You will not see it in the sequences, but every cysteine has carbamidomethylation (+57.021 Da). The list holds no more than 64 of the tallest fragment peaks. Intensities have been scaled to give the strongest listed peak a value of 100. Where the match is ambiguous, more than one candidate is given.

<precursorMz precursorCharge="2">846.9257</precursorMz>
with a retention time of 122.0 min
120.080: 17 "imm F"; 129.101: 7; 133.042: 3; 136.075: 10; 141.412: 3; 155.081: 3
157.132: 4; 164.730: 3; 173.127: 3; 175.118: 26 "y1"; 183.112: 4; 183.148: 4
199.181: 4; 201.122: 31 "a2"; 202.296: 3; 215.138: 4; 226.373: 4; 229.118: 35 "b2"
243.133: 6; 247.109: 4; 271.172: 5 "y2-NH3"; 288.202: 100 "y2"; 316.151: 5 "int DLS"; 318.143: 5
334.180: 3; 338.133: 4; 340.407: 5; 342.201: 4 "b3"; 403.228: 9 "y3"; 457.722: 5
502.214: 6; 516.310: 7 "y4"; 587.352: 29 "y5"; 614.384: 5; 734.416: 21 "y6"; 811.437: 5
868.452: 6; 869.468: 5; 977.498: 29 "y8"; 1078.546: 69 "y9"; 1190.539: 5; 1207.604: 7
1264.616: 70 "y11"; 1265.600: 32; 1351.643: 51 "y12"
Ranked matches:
#1 LDLSGETENFALDIR (prob. 99%)
Calculated mass: 1691.8366 Da | Bonds covered: 11 of 14 | Residues the ladder does not order: L1-D2, G5-E6, E8-N9

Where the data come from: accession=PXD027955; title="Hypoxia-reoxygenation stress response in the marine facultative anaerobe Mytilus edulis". The sample was prepared from Mytilus edulis. Sample conditions: material: digestive gland mitochondria; extract: phosphoprotein enrichment; treatment: normoxic control. The digest was prepared with trypsin. MS used: Q Exactive.